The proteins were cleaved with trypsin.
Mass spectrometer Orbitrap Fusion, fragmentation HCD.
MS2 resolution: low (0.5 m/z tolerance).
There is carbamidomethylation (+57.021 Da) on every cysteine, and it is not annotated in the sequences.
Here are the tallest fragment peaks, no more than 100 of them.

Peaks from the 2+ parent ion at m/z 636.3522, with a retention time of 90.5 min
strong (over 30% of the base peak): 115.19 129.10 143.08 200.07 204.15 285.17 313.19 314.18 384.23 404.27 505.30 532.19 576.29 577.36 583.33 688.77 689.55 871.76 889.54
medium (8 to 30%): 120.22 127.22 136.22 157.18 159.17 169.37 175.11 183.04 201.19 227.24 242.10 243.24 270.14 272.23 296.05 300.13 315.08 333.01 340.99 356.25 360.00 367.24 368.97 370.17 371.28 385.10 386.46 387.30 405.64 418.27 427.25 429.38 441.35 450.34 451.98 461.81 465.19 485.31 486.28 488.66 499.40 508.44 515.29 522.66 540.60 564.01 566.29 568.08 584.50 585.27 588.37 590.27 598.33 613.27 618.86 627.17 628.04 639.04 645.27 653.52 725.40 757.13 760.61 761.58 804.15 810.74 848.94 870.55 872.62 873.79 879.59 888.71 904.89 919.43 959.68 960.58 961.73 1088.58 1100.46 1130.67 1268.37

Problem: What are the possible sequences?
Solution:
- [Carbamyl]-VGLAQAIATAEGK: 85%

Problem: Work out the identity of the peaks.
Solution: 313.19: b(3), 576.29: y(6), 200.07: b(2), 384.23: b(4), 285.17: a(3), 505.30: y(5), 689.55: y(7), 129.10: y(1)-18, 115.19: a(1), 143.08: b(1), 204.15: y(2), 583.33: b(6), 577.36: y(6) iso1, 404.27: y(4), 566.29: b(6)-17, 356.25: a(4)

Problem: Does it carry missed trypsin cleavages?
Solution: The peptide contains none.

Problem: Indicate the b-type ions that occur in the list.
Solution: b1, b2, b3, b4 and b6.

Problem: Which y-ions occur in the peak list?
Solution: y2, y4, y5, y6 and y7.

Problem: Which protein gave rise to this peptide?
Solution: PepSY domain-containing protein (KEC54_22350, A0AAX3WCC1), residues 63 to 75 (not unique: other genes encoding it, 2).